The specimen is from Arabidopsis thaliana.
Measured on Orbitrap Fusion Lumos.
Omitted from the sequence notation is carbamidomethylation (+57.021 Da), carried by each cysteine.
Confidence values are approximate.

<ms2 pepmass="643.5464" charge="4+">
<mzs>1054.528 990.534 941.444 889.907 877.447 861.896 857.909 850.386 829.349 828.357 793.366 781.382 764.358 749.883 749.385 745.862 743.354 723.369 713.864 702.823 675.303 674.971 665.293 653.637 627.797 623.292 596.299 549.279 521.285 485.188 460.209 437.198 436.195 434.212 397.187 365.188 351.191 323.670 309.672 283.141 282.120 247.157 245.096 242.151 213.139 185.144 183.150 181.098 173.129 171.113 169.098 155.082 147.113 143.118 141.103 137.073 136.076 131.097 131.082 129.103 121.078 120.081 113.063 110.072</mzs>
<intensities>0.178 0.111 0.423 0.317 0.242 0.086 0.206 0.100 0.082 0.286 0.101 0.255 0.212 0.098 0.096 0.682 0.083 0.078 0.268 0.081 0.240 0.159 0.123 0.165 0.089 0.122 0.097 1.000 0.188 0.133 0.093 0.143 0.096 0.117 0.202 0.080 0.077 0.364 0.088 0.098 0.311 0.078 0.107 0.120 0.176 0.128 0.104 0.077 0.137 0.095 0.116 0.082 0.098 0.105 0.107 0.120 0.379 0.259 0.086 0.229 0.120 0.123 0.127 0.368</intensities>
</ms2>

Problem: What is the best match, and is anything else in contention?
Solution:
- SGHPGLPM(ox)GCAPMAHILYDEVM(ox)R | firm

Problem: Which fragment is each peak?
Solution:
b6	549.279
y12^2+	745.862
y7	941.444
Imm-Y	136.076
Imm-H	110.072
b7^2+	323.670
y15^2+	889.907
b3	282.120
y6	828.357
y12-CH4SO^2+	713.864
y13^2+	781.382
y7-CH4SO	877.447
y17^3+ isotope	675.303
y6-CH4SO	764.358
y15-CH4SO^2+	857.909
b8^2+	397.187
a6	521.285
y8	1054.528
y17^3+	674.971
internal PMAH	437.198
y5	665.293
internal AP	169.098
y8-CH4SO	990.534
internal PM(ox)	245.096
internal AP-CO	141.103
internal GL-CO	143.118
b8	793.366
b9	850.386
y13-CH4SO^2+ isotope	749.883
y9^2+	596.299
y13-CH4SO^2+	749.385
b5	436.195
internal GL	171.113
y6 isotope	829.349
internal PG	155.082

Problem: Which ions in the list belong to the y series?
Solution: y5, y6, y7, y8, y9, y12, y13, y15 and y17.

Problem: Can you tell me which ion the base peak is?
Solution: Assignment for m/z 549.279: b6, i.e. the first 6 residues (SGHPGL), charge 1+.

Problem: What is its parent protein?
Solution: Transketolase-1, chloroplastic (TKL-1, Q8RWV0), residues 101 to 123.